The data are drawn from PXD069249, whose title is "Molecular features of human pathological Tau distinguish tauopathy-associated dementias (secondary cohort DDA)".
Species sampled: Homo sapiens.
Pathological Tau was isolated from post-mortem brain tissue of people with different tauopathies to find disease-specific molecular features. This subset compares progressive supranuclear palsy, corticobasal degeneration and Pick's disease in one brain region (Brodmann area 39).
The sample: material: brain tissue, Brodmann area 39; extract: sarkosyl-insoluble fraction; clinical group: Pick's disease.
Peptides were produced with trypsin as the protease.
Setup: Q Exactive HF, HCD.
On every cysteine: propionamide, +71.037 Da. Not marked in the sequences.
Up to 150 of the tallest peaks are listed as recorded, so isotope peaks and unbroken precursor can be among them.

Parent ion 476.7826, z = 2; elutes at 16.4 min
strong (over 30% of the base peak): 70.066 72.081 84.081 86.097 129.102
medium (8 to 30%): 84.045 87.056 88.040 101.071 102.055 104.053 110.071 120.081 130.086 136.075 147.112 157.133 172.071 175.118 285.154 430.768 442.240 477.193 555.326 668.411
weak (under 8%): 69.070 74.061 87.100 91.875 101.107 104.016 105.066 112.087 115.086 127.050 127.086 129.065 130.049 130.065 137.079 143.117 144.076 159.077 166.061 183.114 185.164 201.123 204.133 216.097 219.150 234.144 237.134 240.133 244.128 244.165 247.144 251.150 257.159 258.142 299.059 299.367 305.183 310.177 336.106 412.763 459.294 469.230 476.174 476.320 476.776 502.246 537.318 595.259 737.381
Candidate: NGLILHTGK
ID confidence: 0.99
Elemental formula: C42H73N13O12; Theoretical neutral mass: 951.5502 Da; Explained intensity: 51%; Species: Homo sapiens; Observed mass: 951.551 Da
Ion assignments: 74.061 T immonium | 84.081 K-NH3 immonium | 86.097 L/I immonium | 87.056 a1 | 87.100 L/I immonium iso1 | 101.107 K immonium | 110.071 H immonium | 129.102 y1-H2O | 130.086 y1-NH3 | 144.076 a2 | 147.112 y1 | 172.071 b2 | 204.133 y2 | 257.159 a3 | 285.154 b3 | 305.183 y3 | 442.240 y4 | 537.318 y5-H2O | 555.326 y5 | 668.411 y6